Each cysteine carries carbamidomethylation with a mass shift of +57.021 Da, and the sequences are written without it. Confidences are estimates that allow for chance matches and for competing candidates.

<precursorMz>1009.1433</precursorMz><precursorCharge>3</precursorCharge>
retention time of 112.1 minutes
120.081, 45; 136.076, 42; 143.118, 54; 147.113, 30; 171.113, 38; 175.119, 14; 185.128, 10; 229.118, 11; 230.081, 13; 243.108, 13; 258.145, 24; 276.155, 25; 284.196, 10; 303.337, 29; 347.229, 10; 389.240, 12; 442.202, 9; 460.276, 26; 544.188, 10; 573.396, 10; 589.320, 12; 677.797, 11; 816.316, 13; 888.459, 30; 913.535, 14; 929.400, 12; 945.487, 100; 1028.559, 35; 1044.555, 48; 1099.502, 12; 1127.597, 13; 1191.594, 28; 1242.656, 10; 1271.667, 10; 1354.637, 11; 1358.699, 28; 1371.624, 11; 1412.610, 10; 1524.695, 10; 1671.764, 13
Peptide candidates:
#1 GILN[+0.9840]GDYDHLPEQAFYM[+15.9949]VGGIEEAIEK	good, 90%
Modifications: deamidation on N4 and oxidation on M17 | Theoretical neutral mass: 3024.4063 Da | Intensity explained: 70% | Bonds covered: 14 of 26 | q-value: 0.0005 | Stretches of unproven order: G1-I2, N4-L10, P11-A14, G20-E22
Labelled peaks:
120.081, 45 = Imm-F; 136.076, 42 = Imm-Y; 143.118, 54 = a(2); 147.113, 30 = y(1); 171.113, 38 = b(2); 175.119, 14 = unknown; 185.128, 10 = internal-AI; 229.118, 11 = internal-LN[+0.9840]; 230.081, 13 = unknown; 243.108, 13 = unknown; 258.145, 24 = y(2)-H2O; 276.155, 25 = y(2); 284.196, 10 = b(3); 303.337, 29 = unknown; 347.229, 10 = unknown; 389.240, 12 = y(3); 442.202, 9 = unknown; 460.276, 26 = y(4); 544.188, 10 = unknown; 573.396, 10 = unknown; 589.320, 12 = y(5); 677.797, 11 = unknown; 816.316, 13 = unknown; 888.459, 30 = y(8); 913.535, 14 = unknown; 929.400, 12 = unknown; 945.487, 100 = y(9); 1028.559, 35 = unknown; 1044.555, 48 = y(10); 1099.502, 12 = b(10); 1127.597, 13 = y(11)-CH4SO; 1191.594, 28 = y(11); 1242.656, 10 = unknown; 1271.667, 10 = unknown; 1354.637, 11 = unknown; 1358.699, 28 = unknown; 1371.624, 11 = y(24)²⁺; 1412.610, 10 = unknown; 1524.695, 10 = b(14); 1671.764, 13 = b(15)

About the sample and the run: Cleavage enzyme: trypsin. Analysis was carried out on Q Exactive HF.